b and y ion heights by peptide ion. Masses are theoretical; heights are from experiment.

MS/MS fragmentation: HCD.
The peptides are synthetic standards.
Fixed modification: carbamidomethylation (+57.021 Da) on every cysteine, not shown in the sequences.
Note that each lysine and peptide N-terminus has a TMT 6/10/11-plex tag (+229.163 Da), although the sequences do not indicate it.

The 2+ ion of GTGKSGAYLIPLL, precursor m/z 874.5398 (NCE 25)
• 245.186 — 1 "y2"
• 342.239 — 24 "y3"
• 455.323 — 2 "y4"
• 509.308 — 1 "b7++"
• 590.840 — 5 "b8++"
• 647.382 — 29 "b9++"
• 703.924 — 100 "b10++"
• 752.450 — 2 "b11++"
• 808.992 — 7 "b12++"
• 1293.757 — 2 "b9"
• 1406.841 — 8 "b10"

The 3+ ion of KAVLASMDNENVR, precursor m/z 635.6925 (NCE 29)
• 175.119 — 21 "y1"
• 294.218 — 12 "b1++"
• 329.736 — 25 "b2++"
• 379.270 — 100 "b3++"
• 388.230 — 17 "y3"
• 435.812 — 67 "b4++"
• 471.331 — 58 "b5++"
• 514.847 — 29 "b6++"
• 580.367 — 12 "b7++"
• 631.316 — 38 "y5"
• 637.881 — 79 "b8++"
• 694.902 — 12 "b9++"
• 746.343 — 8 "y6"
• 759.424 — 21 "b10++"
• 816.445 — 12 "b11++"
• 865.979 — 4 "b12++"
• 877.383 — 4 "y7"
• 964.415 — 12 "y8"
• 1035.452 — 12 "y9"
• 1148.536 — 12 "y10"

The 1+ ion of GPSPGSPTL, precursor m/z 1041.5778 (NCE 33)
• 233.150 — 2 "y2"
• 287.192 — 22 "b1"
• 330.202 — 18 "y3"
• 384.244 — 7 "b2"
• 417.234 — 4 "y4"
• 471.276 — 85 "b3"
• 568.329 — 2 "b4"
• 571.309 — 40 "y6"
• 625.351 — 29 "b5"
• 658.341 — 3 "y7"
• 712.383 — 100 "b6"
• 755.393 — 14 "y8"
• 809.435 — 2 "b7"
• 910.483 — 15 "b8"

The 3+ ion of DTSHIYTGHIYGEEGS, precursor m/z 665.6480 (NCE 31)
• 106.050 — 20 "y1"
• 163.071 — 22 "y2"
• 292.114 — 7 "y3"
• 335.672 — 79 "b4++"
• 345.197 — 5 "b1"
• 392.214 — 28 "b5++"
• 446.245 — 2 "b2"
• 473.745 — 9 "b6++"
• 478.178 — 3 "y5"
• 524.269 — 4 "b7++"
• 533.277 — 22 "b3"
• 552.780 — 8 "b8++"
• 621.309 — 100 "b9++"
• 641.241 — 5 "y6"
• 670.336 — 37 "b4"
• 677.851 — 41 "b10++"
• 759.383 — 19 "b11++"
• 783.420 — 7 "b5"
• 787.894 — 10 "b12++"
• 852.415 — 23 "b13++"
• 916.936 — 13 "b14++"
• 945.447 — 5 "b15++"
• 946.483 — 5 "b6"
• 948.406 — 1 "y9"
• 1047.531 — 2 "b7"
• 1049.453 — 3 "y10"
• 1104.552 — 5 "b8"
• 1212.517 — 6 "y11"
• 1325.601 — 1 "y12"

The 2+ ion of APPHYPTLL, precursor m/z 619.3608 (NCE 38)
• 245.186 — 15 "y2"
• 301.207 — 40 "b1"
• 316.690 — 100 "b4++"
• 346.234 — 3 "y3"
• 398.221 — 26 "b5++"
• 398.260 — 24 "b2"
• 443.286 — 21 "y4"
• 446.748 — 4 "b6++"
• 495.313 — 9 "b3"
• 497.271 — 8 "b7++"
• 606.350 — 3 "y5"
• 632.372 — 49 "b4"
• 795.435 — 15 "b5"
• 937.514 — 1 "y8"

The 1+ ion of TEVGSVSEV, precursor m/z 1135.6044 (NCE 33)
• 331.218 — 23 "b1"
• 460.260 — 100 "b2"
• 559.329 — 75 "b3"
• 616.350 — 46 "b4"
• 703.382 — 93 "b5"
• 802.451 — 55 "b6"
• 889.483 — 40 "b7"
• 1018.525 — 45 "b8"

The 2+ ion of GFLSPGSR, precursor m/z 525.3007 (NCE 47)
• 175.119 — 65 "y1"
• 262.151 — 7 "y2"
• 287.192 — 47 "b1"
• 319.172 — 4 "y3"
• 416.225 — 36 "y4"
• 434.260 — 100 "b2"
• 503.257 — 16 "y5"
• 547.344 — 58 "b3"
• 634.376 — 44 "b4"
• 763.410 — 4 "y7"
• 788.450 — 5 "b6"

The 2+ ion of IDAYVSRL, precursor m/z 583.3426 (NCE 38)
• 132.102 — 7 "y1"
• 288.203 — 6 "y2"
• 343.254 — 31 "b1"
• 375.235 — 9 "y3"
• 458.281 — 77 "b2"
• 474.303 — 3 "y4"
• 517.795 — 37 "b7++"
• 529.318 — 64 "b3"
• 637.367 — 6 "y5"
• 692.382 — 100 "b4"
• 708.404 — 73 "y6"
• 791.450 — 37 "b5"
• 823.431 — 35 "y7"
• 878.482 — 18 "b6"

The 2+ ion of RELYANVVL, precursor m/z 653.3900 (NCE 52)
• 132.102 — 20 "y1"
• 231.170 — 18 "y2"
• 386.271 — 73 "b1"
• 396.234 — 100 "b4++"
• 431.753 — 52 "b5++"
• 488.774 — 52 "b6++"
• 515.319 — 34 "y5"
• 628.398 — 32 "b3"
• 678.382 — 2 "y6"
• 791.466 — 52 "y7"
• 862.498 — 25 "b5"
• 976.541 — 48 "b6"

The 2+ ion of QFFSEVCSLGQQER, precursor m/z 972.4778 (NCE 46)
• 175.119 — 51 "y1"
• 304.162 — 7 "y2"
• 358.229 — 100 "b1"
• 432.220 — 6 "y3"
• 505.297 — 39 "b2"
• 560.279 — 3 "y4"
• 617.300 — 10 "y5"
• 652.366 — 25 "b3"
• 730.384 — 6 "y6"
• 739.398 — 20 "b4"
• 817.416 — 5 "y7"
• 868.440 — 36 "b5"
• 967.509 — 8 "b6"
• 977.447 — 4 "y8"
• 1076.515 — 5 "y9"
• 1127.539 — 3 "b7"
• 1205.558 — 1 "y10"
• 1292.590 — 1 "y11"
• 1439.658 — 2 "y12"
• 1586.727 — 1 "y13"